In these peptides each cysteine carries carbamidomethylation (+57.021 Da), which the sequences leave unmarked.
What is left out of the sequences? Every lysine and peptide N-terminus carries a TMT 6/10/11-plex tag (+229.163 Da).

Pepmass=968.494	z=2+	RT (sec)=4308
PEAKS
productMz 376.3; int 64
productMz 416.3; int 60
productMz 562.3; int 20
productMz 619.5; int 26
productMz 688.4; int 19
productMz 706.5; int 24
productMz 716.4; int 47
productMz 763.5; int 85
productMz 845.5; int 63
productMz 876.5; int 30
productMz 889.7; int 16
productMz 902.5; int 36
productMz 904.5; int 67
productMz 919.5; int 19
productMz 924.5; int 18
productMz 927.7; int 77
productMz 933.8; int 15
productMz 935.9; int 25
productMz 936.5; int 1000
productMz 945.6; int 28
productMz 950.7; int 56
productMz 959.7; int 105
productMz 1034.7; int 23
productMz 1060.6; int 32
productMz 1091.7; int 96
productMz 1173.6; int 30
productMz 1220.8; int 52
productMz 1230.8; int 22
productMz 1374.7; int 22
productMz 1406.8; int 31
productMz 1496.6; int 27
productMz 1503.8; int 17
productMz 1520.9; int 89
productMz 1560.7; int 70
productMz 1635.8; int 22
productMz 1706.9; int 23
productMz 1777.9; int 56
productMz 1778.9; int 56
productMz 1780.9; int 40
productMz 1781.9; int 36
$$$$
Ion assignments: {"376.3": "y1", "619.5": "y3", "706.5": "y4", "763.5": "y5", "876.5": "y6", "1034.7": "y8", "1091.7": "y9", "1220.8": "y10", "1406.8": "y12", "1520.9": "y13", "1635.8": "y14", "416.3": "b2", "716.4": "b5", "845.5": "b6", "902.5": "b7", "1060.6": "b9", "1173.6": "b10", "1230.8": "b11", "1374.7": "b13", "1560.7": "b14", "1503.8": "y13-NH3", "959.7": "p-H2O++"}
Likeliest peptide: ADNGEEGASLGSGWK [almost certain, 99%]
Mods: only the fixed ones | Molecular formula: C77[13C]8H132N20[15N]2O29 | Monoisotopic mass: 1934.9740 Da | Share of listed intensity explained: 40% | Bonds covered: 12 of 14 | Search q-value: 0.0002 | Organism: Homo sapiens | Observed mass: 1934.973 Da | Residues the ladder does not order: G4-E5, A8-S9

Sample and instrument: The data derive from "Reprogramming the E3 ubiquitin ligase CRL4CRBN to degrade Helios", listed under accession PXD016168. Species: Homo sapiens. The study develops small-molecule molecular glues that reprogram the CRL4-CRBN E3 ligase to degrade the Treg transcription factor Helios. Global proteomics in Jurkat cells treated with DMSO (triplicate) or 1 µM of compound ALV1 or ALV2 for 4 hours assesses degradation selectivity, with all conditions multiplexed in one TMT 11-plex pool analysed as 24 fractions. Conditions of this sample: run type: fraction series; strain: Jurkat; material: cells; health: T-cell acute lymphoblastic leukemia cell line; time: 4 hours; tmt channels: vehicle (DMSO) x3, ALV1 1 µM, ALV2 1 µM; fraction: 15. Digestion was done with trypsin. Instrument: Orbitrap Fusion Lumos; fragmentation: CID. Fragment masses are of low resolution, good to about 0.5 m/z.